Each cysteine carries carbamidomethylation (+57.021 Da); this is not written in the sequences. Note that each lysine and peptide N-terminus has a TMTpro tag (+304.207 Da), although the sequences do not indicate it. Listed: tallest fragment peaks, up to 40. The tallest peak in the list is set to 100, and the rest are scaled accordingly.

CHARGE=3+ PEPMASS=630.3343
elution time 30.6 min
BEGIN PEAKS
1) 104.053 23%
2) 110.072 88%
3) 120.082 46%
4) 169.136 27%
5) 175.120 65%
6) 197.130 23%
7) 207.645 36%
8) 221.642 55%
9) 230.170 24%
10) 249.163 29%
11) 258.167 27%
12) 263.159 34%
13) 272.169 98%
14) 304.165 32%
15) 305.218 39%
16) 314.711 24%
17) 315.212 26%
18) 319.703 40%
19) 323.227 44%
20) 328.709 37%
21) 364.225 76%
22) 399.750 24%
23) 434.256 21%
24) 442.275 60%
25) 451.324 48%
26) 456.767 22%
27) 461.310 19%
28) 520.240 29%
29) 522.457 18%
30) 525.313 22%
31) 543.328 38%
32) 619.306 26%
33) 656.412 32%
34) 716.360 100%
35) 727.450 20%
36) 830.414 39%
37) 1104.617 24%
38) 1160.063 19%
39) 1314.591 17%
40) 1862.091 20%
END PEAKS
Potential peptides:
  HTLAANFNPVSEER: 99%
Modified residues: only the fixed ones | Chemical formula: C76[13C]7H130N22[15N]2O26 | Intensity explained: 72% | Backbone bonds with an ion: 12 of 13 | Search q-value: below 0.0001 | Source protein: Cation-dependent mannose-6-phosphate receptor (M6pr, P24668) | Residues: 149-162 | Precursor neutral mass: 1887.981 Da | Order not shown by the fragments: S11-E12
Interpreted peaks:
BEGIN PEAKS
1) 104.053 23% (n/a)
2) 110.072 88% (imm. H)
3) 120.082 46% (imm. F)
4) 169.136 27% (PV-CO internal)
5) 175.120 65% (y1+)
6) 197.130 23% (PV internal)
7) 207.645 36% (n/a)
8) 221.642 55% (b1++)
9) 230.170 24% (n/a)
10) 249.163 29% (n/a)
11) 258.167 27% (n/a)
12) 263.159 34% (b2-H2O++)
13) 272.169 98% (b2++)
14) 304.165 32% (y2+)
15) 305.218 39% (cleaved tag)
16) 314.711 24% (n/a)
17) 315.212 26% (n/a)
18) 319.703 40% (b3-H2O++)
19) 323.227 44% (n/a)
20) 328.709 37% (b3++)
21) 364.225 76% (b4++)
22) 399.750 24% (b5++)
23) 434.256 21% (n/a)
24) 442.275 60% (b1+)
25) 451.324 48% (n/a)
26) 456.767 22% (b6++)
27) 461.310 19% (n/a)
28) 520.240 29% (y4+)
29) 522.457 18% (n/a)
30) 525.313 22% (b2-H2O+)
31) 543.328 38% (b2+)
32) 619.306 26% (y5+)
33) 656.412 32% (b3+)
34) 716.360 100% (y6+)
35) 727.450 20% (b4+)
36) 830.414 39% (y7+)
37) 1104.617 24% (n/a)
38) 1160.063 19% (n/a)
39) 1314.591 17% (n/a)
40) 1862.091 20% (n/a)
END PEAKS

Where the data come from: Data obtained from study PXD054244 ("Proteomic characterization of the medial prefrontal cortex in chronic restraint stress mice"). Material from Mus musculus was analysed. Recorded for this sample: material: medial prefrontal cortex. Proteins were subjected to digestion with trypsin. Measurements were performed with Orbitrap Fusion Lumos as the instrument.